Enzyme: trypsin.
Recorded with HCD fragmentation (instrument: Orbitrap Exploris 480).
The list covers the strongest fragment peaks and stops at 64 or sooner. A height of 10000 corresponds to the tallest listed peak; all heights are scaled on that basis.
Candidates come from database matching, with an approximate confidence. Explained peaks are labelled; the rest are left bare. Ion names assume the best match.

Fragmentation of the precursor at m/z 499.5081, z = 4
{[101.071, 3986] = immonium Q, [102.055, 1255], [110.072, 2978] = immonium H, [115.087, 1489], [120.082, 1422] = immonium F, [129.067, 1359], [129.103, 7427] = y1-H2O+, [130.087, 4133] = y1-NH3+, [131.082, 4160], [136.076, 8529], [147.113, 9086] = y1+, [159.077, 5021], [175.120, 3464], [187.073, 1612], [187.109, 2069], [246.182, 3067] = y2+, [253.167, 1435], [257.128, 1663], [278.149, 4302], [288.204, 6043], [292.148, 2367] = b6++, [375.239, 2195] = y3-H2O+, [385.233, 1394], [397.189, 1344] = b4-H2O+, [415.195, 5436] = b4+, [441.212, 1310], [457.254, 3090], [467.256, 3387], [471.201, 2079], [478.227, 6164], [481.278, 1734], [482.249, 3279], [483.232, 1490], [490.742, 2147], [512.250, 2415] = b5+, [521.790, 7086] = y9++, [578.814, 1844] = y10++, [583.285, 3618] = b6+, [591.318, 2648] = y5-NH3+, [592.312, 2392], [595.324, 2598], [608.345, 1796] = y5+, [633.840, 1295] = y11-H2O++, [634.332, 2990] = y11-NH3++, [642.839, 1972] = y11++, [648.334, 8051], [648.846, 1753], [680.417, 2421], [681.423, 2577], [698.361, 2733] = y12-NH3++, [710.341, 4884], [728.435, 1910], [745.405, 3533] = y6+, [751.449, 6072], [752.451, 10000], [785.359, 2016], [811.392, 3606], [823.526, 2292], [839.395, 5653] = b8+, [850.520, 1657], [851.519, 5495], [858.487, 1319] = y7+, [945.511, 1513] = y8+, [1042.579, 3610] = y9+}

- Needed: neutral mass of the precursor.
  Evaluating 4 × (m/z − 1.00728) gives 1994.003 Da.

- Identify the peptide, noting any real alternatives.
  {"GKNDPAQQNPSIHTNFVK": "99%"}

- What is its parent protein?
  Rhodanese-related sulfurtransferase (SAMN02745219_00175, A0A1M6AJZ1, Desulfofundulus thermosubterraneus), residues 87 to 104.

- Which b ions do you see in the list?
  b4, b5, b6 and b8.